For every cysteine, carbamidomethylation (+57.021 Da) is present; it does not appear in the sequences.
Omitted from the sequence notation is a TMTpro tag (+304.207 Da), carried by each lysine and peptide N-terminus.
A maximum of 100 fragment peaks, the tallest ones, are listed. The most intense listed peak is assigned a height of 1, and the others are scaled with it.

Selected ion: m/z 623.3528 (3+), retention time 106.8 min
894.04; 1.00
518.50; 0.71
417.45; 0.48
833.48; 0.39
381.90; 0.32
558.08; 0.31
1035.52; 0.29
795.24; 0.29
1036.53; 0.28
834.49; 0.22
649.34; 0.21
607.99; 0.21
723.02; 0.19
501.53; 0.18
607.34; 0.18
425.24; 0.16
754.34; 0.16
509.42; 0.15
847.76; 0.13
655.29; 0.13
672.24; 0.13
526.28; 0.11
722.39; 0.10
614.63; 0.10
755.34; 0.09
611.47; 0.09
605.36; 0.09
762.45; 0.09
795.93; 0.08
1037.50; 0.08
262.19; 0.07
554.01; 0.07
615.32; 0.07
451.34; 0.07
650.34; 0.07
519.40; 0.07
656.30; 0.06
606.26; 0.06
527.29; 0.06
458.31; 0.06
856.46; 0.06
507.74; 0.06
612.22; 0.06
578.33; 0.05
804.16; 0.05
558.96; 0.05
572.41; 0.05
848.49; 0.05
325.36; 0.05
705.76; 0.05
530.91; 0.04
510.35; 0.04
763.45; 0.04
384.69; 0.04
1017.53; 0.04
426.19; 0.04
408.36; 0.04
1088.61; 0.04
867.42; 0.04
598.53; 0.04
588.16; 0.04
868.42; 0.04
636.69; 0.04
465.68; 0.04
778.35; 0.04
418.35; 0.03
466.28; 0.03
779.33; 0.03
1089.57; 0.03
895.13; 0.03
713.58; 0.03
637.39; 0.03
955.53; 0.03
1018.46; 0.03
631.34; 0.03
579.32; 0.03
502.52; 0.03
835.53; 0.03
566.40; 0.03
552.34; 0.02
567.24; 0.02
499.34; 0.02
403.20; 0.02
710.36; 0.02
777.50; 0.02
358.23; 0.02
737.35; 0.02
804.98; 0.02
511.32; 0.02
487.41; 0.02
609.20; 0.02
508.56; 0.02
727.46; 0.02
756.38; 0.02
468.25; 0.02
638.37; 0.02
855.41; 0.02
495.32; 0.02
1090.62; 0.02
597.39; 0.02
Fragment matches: y2 +SR = 262.19, y3 +Y = 425.24, y4 +T = 526.28, y5 +E = 655.29, y6 +V = 754.34, y7 +L = 867.42, y9 +PA = 1035.52, y9++ = 518.50, b3 +SSV = 578.33, b4 +A = 649.34, b5 +L = 762.45, b5++ = 381.90, b6 +A = 833.48, b6++ = 417.45, b8++ +PA = 501.53, b9++ +L = 558.08, b10++ +V = 607.34, b11++ +E = 672.24, b12++ +T = 722.39, b14++ +YS = 847.76, y6-NH3 = 737.35, y9-H2O++ = 509.42, b4-H2O = 631.34, y3 M+1 = 426.19, b4 M+1 = 650.34, y5 M+1 = 656.30, y6 M+1 = 755.34, b5 M+1 = 763.45, b6 M+1 = 834.49
Match: SSVALAPALVETYSR
Confidence: 99%
Mass error: -0.5 ppm
Backbone bonds with an ion: 11 of 14
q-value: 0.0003
Organism: Homo sapiens
Precursor neutral mass: 1867.037 Da
Residues the ladder does not order: S1-V3, P7-A8

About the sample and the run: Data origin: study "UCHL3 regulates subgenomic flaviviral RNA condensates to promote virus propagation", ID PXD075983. The analysed material came from Homo sapiens. Sample details: strain: HEK293; material: streptavidin pulldown of cell lysate; extract: biotinylated proteins (BASU proximity labelling, streptavidin enrichment); mixed conditions: ZIKV sfRNA-BoxB or control RNA motif, Zika virus or mock infection. Digestion: trypsin. These are CID spectra acquired on Q Exactive HF. Expect fragment mass errors of up to 0.5 m/z.